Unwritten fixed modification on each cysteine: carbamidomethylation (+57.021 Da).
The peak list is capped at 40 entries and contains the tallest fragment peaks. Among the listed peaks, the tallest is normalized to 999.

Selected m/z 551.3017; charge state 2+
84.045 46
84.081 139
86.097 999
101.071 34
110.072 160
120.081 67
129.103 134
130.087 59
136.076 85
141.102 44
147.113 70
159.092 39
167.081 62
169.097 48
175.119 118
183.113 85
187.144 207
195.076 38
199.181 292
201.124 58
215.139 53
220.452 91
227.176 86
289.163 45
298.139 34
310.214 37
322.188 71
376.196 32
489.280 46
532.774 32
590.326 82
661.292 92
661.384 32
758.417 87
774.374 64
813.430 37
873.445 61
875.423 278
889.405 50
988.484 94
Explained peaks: 175.12: y1 +R | 289.16: y2 +N | 661.29: y5 +NEE | 774.37: y6 +I | 875.42: y7 +T | 227.18: b2 +II | 813.43: b7 | 310.21: b3-H2O | 199.18: a2 | 187.14: IT-CO internal | 215.14: IT internal | 84.05: immonium E-H2O | 86.10: immonium L/I
Call: IITINEENR (0.99)
Mods: none
Formula: C46H80N14O17
Calculated monoisotopic mass: 1100.5826 Da
Precursor mass error: +5.7 ppm
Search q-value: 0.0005
From protein: Mitochondrial import receptor subunit TOM22, putative (PF3D7_0524700, Q8I3L8)
Organism: Plasmodium falciparum
Precursor neutral mass: 1100.589 Da
Residues whose order the peaks leave open: N5-E7

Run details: The sample comes from Plasmodium falciparum 3D7. Parasite lysates (NP-40) immunoprecipitated with Myc-Trap beads; eluates stacked on SDS-PAGE, in-gel trypsin digestion; LC-MS/MS on Q Exactive HF with HCD fragmentation. Experimental condition: genotype: episomal PfRbx1-myc expression; treatment: Myc-Trap immunoprecipitation; extract: anti-Myc immunoprecipitate eluate. The protease here was trypsin. The spectra come from Q Exactive HF, and fragmentation was by HCD.